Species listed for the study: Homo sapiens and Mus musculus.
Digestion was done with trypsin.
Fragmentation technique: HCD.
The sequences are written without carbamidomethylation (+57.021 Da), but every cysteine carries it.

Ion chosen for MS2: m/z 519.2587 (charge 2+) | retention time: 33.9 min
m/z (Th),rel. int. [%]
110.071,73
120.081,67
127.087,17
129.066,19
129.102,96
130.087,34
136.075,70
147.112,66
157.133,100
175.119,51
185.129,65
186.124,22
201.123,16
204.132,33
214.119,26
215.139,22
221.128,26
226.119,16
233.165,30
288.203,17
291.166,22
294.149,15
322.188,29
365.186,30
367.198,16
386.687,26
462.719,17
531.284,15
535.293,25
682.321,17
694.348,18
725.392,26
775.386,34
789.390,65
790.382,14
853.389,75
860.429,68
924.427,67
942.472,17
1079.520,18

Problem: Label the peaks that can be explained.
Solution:
- 147.112: y1
- 294.149: y2
- 365.186: y3
- 535.293: y5
- 682.321: y6
- 853.389: y8
- 924.427: y9
- 462.719: y9^2
- 185.129: b2
- 129.102: y1-18
- 130.087: y1-17
- 789.390: y8-64
- 860.429: y9-64
- 157.133: a2

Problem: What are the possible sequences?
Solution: {"IAGNM[Oxidation]GLAM[Oxidation]K": 0.99}

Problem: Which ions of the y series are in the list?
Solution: y1, y2, y3, y5, y6, y8 and y9.

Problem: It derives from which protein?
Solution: Sterol carrier protein 2 (Scp2, P32020, Mus musculus), residues 525 to 534.